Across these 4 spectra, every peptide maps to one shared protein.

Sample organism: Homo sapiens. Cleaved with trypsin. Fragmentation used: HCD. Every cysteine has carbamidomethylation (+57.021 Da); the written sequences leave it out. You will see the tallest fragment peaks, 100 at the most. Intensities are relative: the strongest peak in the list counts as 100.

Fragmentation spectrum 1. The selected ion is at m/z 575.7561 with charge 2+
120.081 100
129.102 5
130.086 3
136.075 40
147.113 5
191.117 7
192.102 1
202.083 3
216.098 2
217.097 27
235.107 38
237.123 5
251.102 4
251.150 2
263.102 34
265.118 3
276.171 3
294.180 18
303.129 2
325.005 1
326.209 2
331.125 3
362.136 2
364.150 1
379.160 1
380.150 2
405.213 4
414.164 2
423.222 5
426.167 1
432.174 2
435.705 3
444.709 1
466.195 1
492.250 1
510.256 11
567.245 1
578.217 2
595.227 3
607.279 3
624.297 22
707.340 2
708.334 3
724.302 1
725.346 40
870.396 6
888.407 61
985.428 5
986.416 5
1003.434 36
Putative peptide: FDYTNSEFK
Probability: 99%
Assigned peaks: 120.081 imm(F), 888.407 y7, 725.346 y6, 136.075 imm(Y), 235.107 a2, 1003.434 y8, 263.102 b2, 624.297 y5, 294.180 y2, 510.256 y4, 870.396 y7-H2O, 147.113 y1, 985.428 y8-H2O, 986.416 y8-NH3, 129.102 y1-H2O, 423.222 y3, 237.123 int. YT-CO, 405.213 y3-H2O, 331.125 int. NSE, 265.118 int. YT, 276.171 y2-H2O, 435.705 y7-H2O 2+, 202.083 int. NS, 130.086 y1-NH3, 432.174 int. TNSE, 216.098 int. TN, 707.340 y6-H2O, 303.129 int. TNS, 426.167 b3, 466.195 int. YTNS, 364.150 int. SEF, 567.245 p-NH3 2+, 379.160 int. YTN, 444.709 y7 2+

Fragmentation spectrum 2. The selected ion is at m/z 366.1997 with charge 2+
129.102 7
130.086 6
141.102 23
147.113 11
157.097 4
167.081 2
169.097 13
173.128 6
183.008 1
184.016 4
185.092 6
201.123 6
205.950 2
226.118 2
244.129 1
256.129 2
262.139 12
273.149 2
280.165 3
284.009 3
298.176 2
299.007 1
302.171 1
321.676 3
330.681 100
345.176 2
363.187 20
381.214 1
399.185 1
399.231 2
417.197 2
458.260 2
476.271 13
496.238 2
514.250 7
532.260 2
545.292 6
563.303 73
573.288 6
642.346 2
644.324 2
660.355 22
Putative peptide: APSLTDK
Probability: 99%
Assigned peaks: 330.681 y6 2+, 563.303 y5, 141.102 a2, 660.355 y6, 363.187 y3, 476.271 y4, 169.097 b2, 262.139 y2, 147.113 y1, 514.250 int. PSLTD, 129.102 y1-H2O, 545.292 y5-H2O, 185.092 int. PS, 201.123 int. SL, 130.086 y1-NH3, 173.128 int. SL-CO, 157.097 int. PS-CO, 321.676 y6-H2O 2+, 280.165 int. PSL-H2O, 642.346 y6-H2O, 345.176 y3-H2O, 458.260 y4-H2O, 417.197 int. SLTD, 273.149 y5-H2O 2+, 298.176 int. PSL, 256.129 b3, 167.081 int. PS-H2O, 244.129 y2-H2O, 302.171 int. SLT

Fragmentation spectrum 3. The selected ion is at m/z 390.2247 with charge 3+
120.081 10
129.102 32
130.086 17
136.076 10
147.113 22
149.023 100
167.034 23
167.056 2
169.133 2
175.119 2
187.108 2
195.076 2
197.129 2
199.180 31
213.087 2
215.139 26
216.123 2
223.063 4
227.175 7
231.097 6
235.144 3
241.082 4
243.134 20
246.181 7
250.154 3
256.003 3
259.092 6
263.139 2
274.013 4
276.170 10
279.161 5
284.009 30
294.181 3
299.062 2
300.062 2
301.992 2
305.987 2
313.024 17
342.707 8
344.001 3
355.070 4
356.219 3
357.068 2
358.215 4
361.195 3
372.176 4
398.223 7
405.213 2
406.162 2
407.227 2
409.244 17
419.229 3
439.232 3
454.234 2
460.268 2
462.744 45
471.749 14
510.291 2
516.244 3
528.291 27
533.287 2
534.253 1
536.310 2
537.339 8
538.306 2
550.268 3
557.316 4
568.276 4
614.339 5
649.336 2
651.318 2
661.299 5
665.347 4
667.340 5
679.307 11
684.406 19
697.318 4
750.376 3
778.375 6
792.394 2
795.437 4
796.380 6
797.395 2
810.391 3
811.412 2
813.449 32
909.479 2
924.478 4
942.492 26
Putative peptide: IIEEFKYVK
Probability: 99%
Assigned peaks: 462.744 y7-H2O 2+, 813.449 y6, 129.102 y1-H2O, 199.180 a2, 528.291 y8 2+, 215.139 int. IE-CO, 942.492 y7, 147.113 y1, 243.134 int. IE, 684.406 y5, 130.086 y1-NH3, 409.244 y3, 471.749 y7 2+, 276.170 int. FK, 136.076 imm(Y), 120.081 imm(F), 537.339 y4, 342.707 y5 2+, 227.175 b2, 246.181 y2, 398.223 y6-H2O 2+, 259.092 int. EE, 231.097 int. EE-CO, 924.478 y7-H2O, 241.082 int. EE-H2O, 568.276 int. EFKY, 372.176 int. IEE, 795.437 y6-H2O, 235.144 int. YV-CO, 439.232 int. FKY, 356.219 b3, 405.213 int. EFK, 263.139 int. YV, 538.306 int. FKYV, 407.227 y6 2+, 406.162 int. EEF, 534.253 int. EEFK

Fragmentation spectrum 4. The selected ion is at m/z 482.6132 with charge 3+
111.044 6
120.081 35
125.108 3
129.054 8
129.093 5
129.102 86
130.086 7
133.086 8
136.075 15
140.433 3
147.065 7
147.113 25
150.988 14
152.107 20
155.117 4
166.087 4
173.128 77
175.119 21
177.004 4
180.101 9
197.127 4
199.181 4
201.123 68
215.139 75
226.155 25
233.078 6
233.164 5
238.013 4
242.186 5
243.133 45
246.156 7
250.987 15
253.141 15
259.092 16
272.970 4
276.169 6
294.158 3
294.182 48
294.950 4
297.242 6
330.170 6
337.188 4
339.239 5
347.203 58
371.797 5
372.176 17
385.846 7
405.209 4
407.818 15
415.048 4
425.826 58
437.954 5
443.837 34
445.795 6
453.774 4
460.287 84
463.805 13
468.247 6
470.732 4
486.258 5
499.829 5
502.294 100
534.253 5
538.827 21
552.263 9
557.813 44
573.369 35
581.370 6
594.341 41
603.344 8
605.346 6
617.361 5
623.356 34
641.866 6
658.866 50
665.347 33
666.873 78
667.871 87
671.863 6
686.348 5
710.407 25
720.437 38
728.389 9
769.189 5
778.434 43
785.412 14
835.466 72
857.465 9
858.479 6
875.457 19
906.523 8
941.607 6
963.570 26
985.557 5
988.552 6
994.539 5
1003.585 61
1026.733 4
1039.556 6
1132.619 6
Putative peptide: LSLEPKIIEEFK
Probability: 99%
Assigned peaks: 502.294 y8 2+, 129.102 y1-H2O, 666.873 y11 2+, 173.128 a2, 201.123 b2, 1003.585 y8, 294.182 y2, 557.813 y9-H2O 2+, 778.434 y6, 120.081 imm(F), 623.356 y10 2+, 665.347 y5, 147.113 y1, 710.407 int. PKIIEE, 372.176 int. IEE, 552.263 y4, 906.523 y7, 130.086 y1-NH3, 1132.619 y9, 276.169 y2-H2O, 339.239 int. PKI, 534.253 y4-H2O, 985.557 y8-H2O, 405.209 y3-H2O, 453.774 y7 2+

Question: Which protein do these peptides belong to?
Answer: Cytochrome P450 2U1 (CYP2U1, Q7Z449).

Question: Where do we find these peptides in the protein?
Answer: LSLEPKIIEEFK (193-204), IIEEFKYVK (199-207), FDYTNSEFK (241-249), APSLTDK (391-397).

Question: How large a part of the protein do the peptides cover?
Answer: A total of 31 of 544 residues (6%).